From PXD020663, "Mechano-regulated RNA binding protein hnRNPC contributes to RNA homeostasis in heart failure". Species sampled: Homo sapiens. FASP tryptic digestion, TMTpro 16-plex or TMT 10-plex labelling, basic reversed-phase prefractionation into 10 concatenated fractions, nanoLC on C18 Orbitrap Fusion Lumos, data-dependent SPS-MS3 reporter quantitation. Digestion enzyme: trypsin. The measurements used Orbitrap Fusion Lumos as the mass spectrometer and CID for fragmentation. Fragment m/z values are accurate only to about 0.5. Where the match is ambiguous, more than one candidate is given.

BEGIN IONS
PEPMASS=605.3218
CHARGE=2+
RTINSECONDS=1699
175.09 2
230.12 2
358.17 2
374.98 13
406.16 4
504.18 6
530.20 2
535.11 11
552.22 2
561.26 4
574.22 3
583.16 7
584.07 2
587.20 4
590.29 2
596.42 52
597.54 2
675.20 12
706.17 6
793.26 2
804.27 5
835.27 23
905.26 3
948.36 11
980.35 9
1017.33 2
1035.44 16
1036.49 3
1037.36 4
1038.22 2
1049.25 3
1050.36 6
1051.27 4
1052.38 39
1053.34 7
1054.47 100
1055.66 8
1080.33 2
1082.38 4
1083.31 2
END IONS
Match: (tmtpro)-TENGELSR, 0.99
PTMs: a TMTpro tag on the N-terminus
Theoretical neutral mass: 1208.6322 Da
Protein's organism: Homo sapiens
Precursor neutral mass: 1208.629 Da
Peak labels: y1 = 175.09, y3-NH3 = 358.17, y3 = 374.98, b1 = 406.16, y4 = 504.18, b2 = 535.11, y5 = 561.26, p-H2O++ = 596.42, y6 = 675.20, b4 = 706.17, y7 = 804.27, b5 = 835.27, b6 = 948.36, b7-H2O = 1017.33, b7 = 1035.44, b7 iso1 = 1036.49